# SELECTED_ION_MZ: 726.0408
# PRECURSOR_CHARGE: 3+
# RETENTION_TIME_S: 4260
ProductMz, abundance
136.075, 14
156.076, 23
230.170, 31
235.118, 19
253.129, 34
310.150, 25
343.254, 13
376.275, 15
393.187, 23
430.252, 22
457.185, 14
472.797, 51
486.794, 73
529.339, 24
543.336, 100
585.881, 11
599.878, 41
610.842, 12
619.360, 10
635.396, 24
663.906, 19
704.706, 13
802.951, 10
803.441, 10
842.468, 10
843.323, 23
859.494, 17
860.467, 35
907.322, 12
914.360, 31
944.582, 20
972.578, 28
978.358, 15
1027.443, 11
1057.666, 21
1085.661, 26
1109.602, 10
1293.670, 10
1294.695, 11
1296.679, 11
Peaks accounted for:
136.08 → immonium Y
156.08 → y1
230.17 → tag ion
235.12 → y2-H2O
253.13 → y2
310.15 → y3
393.19 → y4-CH4SO
430.25 → b6++
457.19 → y4
486.79 → b7++
543.34 → b8++
599.88 → b9++
635.40 → b10++
663.91 → b11++
704.71 → p-CH4SO+++
802.95 → b13++
842.47 → b6-NH3
843.32 → y8-CH4SO
859.49 → b6
860.47 → b14++
907.32 → y8
914.36 → y9-CH4SO
944.58 → a7
972.58 → b7
978.36 → y9
1027.44 → y10-CH4SO
1057.67 → a8
1085.66 → b8
Shortlist:
- [TMT6plex]-RPYGVGLLIAGYDDM[Oxidation]GPH [confident, 99%]
Modified residues: a TMT 6/10/11-plex tag on the N-terminus and oxidation on M15 | Elemental formula: C95[13C]4H151N24[15N]O28S | Calculated mass: 2175.0986 Da | Bonds covered: 11 of 17 | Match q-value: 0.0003 | Precursor neutral mass: 2175.101 Da | Specificity: one end was not made by the enzyme

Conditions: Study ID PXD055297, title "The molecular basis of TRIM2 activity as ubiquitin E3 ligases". Species listed for the study: Homo sapiens and Mus musculus. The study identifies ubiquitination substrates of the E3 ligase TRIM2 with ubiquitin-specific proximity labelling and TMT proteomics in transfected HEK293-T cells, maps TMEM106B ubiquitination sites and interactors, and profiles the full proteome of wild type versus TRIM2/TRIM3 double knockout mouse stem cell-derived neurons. Sample conditions: method: TMT isobaric labelling, high pH reversed-phase fractionation, nanoLC-MS/MS DDA; fraction: fraction 3. Enzyme used for proteolysis: trypsin. Dissociation method: HCD.